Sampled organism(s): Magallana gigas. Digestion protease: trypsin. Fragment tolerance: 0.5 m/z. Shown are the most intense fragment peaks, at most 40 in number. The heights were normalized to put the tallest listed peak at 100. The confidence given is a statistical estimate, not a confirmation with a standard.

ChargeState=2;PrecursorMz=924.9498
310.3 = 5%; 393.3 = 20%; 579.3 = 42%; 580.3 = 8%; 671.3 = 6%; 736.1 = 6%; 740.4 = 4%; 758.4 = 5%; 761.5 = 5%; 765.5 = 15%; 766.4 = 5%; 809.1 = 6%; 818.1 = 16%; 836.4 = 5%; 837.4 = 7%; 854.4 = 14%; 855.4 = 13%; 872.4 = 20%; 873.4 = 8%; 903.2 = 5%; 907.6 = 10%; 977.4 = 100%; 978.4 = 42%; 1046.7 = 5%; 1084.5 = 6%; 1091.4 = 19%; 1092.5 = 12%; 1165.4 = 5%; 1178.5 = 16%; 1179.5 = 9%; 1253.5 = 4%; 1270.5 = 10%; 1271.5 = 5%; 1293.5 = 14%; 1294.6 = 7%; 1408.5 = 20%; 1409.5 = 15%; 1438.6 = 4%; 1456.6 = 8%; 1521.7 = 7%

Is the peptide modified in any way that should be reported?
No, none.

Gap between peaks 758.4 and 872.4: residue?
The observed gap, 114.0, agrees with the residue mass of asparagine (N), 114.0.

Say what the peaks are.
b3-18 310.3
y3 393.3
y4 579.3
y4 13C 580.3
b6 671.3
b7-18 740.4
b7 758.4
y12^2+ 761.5
y5 765.5
y5 13C 766.4
y13^2+ 818.1
b8-18 854.4
b8 872.4
b8 13C 873.4
y7 977.4
y7 13C 978.4
b10 1084.5
y8 1091.4
y8 13C 1092.5
y9 1178.5
y9 13C 1179.5
b11-17 1253.5
b11 1270.5
b11 13C 1271.5
y10 1293.5
y10 13C 1294.6
y11 1408.5
y11 13C 1409.5
b12-18 1438.6
b12 1456.6
y12 1521.7

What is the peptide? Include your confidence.
LTLLDDSNPDWWFAR, 0.99